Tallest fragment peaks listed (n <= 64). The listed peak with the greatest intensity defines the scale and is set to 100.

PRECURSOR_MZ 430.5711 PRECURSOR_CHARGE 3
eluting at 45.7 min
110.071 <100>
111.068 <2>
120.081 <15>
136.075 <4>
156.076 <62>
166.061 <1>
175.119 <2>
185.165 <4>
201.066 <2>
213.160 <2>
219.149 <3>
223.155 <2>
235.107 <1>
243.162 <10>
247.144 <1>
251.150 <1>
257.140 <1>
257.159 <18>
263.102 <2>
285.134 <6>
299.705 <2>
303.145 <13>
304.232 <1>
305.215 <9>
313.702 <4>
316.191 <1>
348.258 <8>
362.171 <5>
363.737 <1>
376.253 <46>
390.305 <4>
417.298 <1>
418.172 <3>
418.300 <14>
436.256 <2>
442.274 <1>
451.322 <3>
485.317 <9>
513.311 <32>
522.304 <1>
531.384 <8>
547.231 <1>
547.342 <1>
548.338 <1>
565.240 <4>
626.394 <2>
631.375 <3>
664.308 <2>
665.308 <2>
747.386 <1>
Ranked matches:
- (+304.21)-AHIVFDFH, 70%
- (+304.21)-AHLVFDFH, 30%
Observed mass: 1288.691 Da
Marked peaks (best match): imm(H) = 110.071, imm(F) = 120.081, y1 = 156.076, internal IV-CO = 185.165, internal IV = 213.160, internal VF-CO = 219.149, internal HI-CO = 223.155, internal FD-CO = 235.107, internal VF = 247.144, internal HI = 251.150, b2^2 = 257.159, internal FD = 263.102, y2-H2O = 285.134, y2 = 303.145, whole tag = 305.215, b3^2 = 313.702, a1 = 348.258, internal VFD = 362.171, b1 = 376.253, y3 = 418.172, a2 = 485.317, b2 = 513.311, y4-H2O = 547.231, y4 = 565.240, b3 = 626.394, y5 = 664.308

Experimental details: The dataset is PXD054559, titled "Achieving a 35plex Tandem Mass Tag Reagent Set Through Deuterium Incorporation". This sample is of Homo sapiens origin. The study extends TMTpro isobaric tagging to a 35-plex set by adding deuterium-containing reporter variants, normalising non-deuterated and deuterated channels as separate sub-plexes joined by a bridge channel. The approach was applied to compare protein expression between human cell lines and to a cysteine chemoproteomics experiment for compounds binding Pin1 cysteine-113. Conditions of this sample: material: cells. The enzyme used for digestion was trypsin. Fragmentation method: HCD.